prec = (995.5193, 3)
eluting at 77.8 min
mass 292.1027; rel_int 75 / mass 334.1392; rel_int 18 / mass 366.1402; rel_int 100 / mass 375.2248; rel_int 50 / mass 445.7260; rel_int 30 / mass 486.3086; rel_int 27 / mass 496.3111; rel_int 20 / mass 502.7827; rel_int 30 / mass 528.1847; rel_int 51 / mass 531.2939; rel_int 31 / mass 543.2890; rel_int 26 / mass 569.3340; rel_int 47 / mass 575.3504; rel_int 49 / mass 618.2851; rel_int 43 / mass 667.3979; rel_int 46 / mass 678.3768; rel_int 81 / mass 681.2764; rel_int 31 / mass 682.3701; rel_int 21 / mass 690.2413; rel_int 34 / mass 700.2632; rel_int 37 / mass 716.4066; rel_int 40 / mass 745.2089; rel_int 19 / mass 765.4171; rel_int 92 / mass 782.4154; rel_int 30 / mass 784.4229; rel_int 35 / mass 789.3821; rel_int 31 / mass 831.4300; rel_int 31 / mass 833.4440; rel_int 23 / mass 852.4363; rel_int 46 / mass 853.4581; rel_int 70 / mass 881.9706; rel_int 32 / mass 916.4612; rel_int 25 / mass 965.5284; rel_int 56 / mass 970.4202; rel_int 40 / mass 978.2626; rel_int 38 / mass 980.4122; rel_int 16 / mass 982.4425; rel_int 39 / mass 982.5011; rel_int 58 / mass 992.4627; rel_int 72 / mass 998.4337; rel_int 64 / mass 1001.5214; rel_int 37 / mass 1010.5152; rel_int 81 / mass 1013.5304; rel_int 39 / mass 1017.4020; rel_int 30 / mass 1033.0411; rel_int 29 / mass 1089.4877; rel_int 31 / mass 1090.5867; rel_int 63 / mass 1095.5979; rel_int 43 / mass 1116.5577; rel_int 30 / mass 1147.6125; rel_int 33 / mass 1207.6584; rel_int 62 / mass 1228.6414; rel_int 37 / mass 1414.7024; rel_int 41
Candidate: EGVIAVFDLGGGTFDVSILEISSGVFEVK
ID confidence: very likely, 90%
Competing matches: -
Mods: none
Source protein: Heat shock 70 kDa protein 9, mitochondrial (HSP70-9, Q8GUM2)
Precursor neutral mass: 2983.536 Da
Annotation:
375.2248  y_3
569.3340  b_6
678.3768  y_6
716.4066  b_7
765.4171  y_7
831.4300  b_8
852.4363  y_8
965.5284  y_9
1001.5214  b_10
1207.6584  y_11

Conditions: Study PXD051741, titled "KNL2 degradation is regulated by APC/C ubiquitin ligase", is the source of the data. Sample origin: Arabidopsis thaliana. Conditions of this sample: extract: IgG bead affinity purification, in-gel tryptic digest. Digestion was done with trypsin. Spectrometer: maXis.